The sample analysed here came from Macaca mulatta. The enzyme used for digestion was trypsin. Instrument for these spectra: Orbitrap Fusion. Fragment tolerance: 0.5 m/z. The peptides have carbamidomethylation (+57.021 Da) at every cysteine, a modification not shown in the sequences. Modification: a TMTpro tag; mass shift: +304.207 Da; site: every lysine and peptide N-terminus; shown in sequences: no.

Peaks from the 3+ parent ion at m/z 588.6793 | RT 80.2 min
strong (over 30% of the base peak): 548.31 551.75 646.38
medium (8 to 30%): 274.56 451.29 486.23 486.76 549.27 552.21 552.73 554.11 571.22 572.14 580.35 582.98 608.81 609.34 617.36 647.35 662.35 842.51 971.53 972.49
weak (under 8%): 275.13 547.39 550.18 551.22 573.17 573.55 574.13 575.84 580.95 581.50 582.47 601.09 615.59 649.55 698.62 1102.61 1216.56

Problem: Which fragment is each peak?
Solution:
y2: 548.31
b3: 646.38
b7++: 551.75
parent-H2O+++: 582.98
y2 isotope: 549.27
b6++: 486.23
b6: 971.53
y3: 662.35
b5: 842.51
b8++: 608.81
b3 isotope: 647.35
b6 isotope: 972.49
y1: 451.29
b8: 1216.56
b7: 1102.61
b2: 547.39
y2++: 275.13

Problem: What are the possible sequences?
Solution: LEVPVEMNPK, 99%

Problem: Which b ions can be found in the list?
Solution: b2, b3, b5, b6, b7 and b8.

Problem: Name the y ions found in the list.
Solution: y1, y2 and y3.

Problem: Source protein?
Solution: Basal cell adhesion molecule (BCAM, H9Z2N4), residues 192 to 201; number of other genes with the same peptide: 1.